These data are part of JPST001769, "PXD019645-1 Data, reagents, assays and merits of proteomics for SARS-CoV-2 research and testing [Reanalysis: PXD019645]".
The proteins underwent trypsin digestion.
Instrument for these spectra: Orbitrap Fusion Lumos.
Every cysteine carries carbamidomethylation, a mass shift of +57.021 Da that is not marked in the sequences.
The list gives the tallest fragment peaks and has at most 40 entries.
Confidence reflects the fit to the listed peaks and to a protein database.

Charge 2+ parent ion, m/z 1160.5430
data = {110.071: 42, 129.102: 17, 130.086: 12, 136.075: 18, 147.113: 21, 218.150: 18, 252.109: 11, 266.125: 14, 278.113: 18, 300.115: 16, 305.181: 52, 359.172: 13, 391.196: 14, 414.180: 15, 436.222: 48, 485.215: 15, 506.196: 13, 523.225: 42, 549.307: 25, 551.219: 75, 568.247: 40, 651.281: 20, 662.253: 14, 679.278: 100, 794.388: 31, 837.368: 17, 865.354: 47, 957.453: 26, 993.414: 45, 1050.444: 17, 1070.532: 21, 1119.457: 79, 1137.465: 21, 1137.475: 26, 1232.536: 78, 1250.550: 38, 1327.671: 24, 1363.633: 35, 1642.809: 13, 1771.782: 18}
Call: [Acetyl]-AGENHQWQGSILYNMLMSAK
Conf.: 99%
Modifications: acetylation on the N-terminus
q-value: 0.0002
Neutral mass: 2319.071 Da
Order not fixed by the main ion series: A1-E3, N4-H5, N14-M15
Fragment matches: b6 679.278, b10-H2O 1119.457, b11-H2O 1232.536, b5 551.219, y3 305.181, y4 436.222, b7 865.354, b8 993.414, a5 523.225, H immonium 110.071, b11 1250.550, b12 1363.633, y7 794.388, y8 957.453, b10 1137.475, y5 549.307, y12 1327.671, y1 147.113, y9 1070.532, a6 651.281, int(YN) 278.113, Y immonium 136.075, b15 1771.782, y2 218.150, a7 837.368, b9 1050.444, y1-H2O 129.102, b3 300.115, b6-NH3 662.253, int(HQ) 266.125, int(LYN) 391.196, int(NML) 359.172, y1-NH3 130.086, int(NH) 252.109